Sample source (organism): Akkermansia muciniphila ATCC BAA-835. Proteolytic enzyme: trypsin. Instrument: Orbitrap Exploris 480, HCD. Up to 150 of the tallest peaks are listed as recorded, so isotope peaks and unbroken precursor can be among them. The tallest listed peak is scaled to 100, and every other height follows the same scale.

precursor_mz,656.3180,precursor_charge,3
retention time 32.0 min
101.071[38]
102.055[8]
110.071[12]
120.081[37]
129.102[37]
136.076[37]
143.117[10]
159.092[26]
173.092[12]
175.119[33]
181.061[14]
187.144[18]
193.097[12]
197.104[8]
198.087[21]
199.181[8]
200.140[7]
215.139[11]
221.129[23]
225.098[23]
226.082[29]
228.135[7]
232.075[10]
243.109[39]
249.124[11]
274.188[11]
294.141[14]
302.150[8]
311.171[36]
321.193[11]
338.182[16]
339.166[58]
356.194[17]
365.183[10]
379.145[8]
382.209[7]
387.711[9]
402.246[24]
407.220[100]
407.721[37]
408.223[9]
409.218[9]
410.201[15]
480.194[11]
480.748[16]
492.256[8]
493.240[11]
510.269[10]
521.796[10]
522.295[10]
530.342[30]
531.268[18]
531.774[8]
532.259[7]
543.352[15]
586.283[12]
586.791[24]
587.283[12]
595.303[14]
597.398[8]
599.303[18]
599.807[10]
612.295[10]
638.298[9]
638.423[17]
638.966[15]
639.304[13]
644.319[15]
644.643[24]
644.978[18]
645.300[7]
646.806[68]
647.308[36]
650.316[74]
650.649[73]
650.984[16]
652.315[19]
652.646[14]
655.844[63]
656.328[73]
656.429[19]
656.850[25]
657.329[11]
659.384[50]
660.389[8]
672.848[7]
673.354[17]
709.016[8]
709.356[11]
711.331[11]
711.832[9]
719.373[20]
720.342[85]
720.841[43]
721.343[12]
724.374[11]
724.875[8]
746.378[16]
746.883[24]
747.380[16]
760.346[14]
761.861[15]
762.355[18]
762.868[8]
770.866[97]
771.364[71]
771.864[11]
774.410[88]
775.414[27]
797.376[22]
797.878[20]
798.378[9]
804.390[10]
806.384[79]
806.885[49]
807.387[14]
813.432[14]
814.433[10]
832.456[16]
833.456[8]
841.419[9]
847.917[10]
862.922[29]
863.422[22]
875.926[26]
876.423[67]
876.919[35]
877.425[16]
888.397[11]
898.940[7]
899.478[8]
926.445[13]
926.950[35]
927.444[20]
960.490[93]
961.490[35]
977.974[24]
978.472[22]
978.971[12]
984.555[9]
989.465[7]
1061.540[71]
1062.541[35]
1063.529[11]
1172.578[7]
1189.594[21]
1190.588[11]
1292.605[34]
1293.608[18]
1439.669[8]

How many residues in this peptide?
It has 16 residues.

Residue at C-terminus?
Arginine [R].

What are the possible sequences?
QNLATFCQTWDEKQVR, secure, 99%

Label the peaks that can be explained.
| m/z | ion |
|---|---|
| 101.071 | a1 |
| 102.055 | imm E |
| 120.081 | imm F |
| 159.092 | imm W |
| 173.092 | int AT |
| 175.119 | y1 |
| 200.140 | int NL-CO |
| 221.129 | int TF-CO |
| 225.098 | b2-H2O |
| 226.082 | b2-NH3 |
| 228.135 | int NL |
| 232.075 | int CQ |
| 243.109 | b2 |
| 249.124 | int TF |
| 274.188 | y2 |
| 321.193 | y5-H2O^2 |
| 338.182 | b3-H2O |
| 339.166 | b3-NH3 |
| 356.194 | b3 |
| 379.145 | int FCQ |
| 387.711 | y6^2 |
| 402.246 | y3 |
| 409.218 | b4-H2O |
| 410.201 | b4-NH3 |
| 480.194 | int TFCQ |
| 480.748 | y7^2 |
| 510.269 | b5-H2O |
| 530.342 | y4 |
| 531.268 | y8^2 |
| 531.774 | y8^2+i |
| 586.791 | y9-NH3^2 |
| 595.303 | y9^2 |
| 638.298 | y10-NH3^2 |
| 646.806 | y10^2 |
| 647.308 | y10^2+i |
| 650.316 | parent-H2O^3 |
| 650.649 | parent-H2O^3+i |
| 650.984 | parent-H2O^3+2i |
| 659.384 | y5 |
| 660.389 | y5+i |
| 711.331 | y11-H2O^2 |
| 711.832 | y11-H2O^2+i |
| 720.342 | y11^2 |
| 720.841 | y11^2+i |
| 721.343 | y11^2+2i |
| 760.346 | b7-H2O |
| 761.861 | y12-H2O^2 |
| 762.355 | y12-NH3^2 |
| 770.866 | y12^2 |
| 771.364 | y12^2+i |
| 771.864 | y12^2+2i |
| 774.410 | y6 |
| 775.414 | y6+i |
| 797.376 | y13-H2O^2 |
| 797.878 | y13-H2O^2+i |
| 798.378 | y13-H2O^2+2i |
| 806.384 | y13^2 |
| 806.885 | y13^2+i |
| 807.387 | y13^2+2i |
| 862.922 | y14^2 |
| 863.422 | y14^2+i |
| 888.397 | b8-H2O |
| 960.490 | y7 |
| 961.490 | y7+i |
| 1061.540 | y8 |
| 1062.541 | y8+i |
| 1172.578 | y9-NH3 |
| 1189.594 | y9 |
| 1190.588 | y9+i |
| 1292.605 | y10 |
| 1293.608 | y10+i |
| 1439.669 | y11 |

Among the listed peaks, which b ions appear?
b2 and b3.

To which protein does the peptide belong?
Glutamate decarboxylase (Amuc_0372, B2UN99), residues 58 to 73.

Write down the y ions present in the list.
y1, y2, y3, y4, y5, y6, y7, y8, y9, y10, y11, y12, y13 and y14.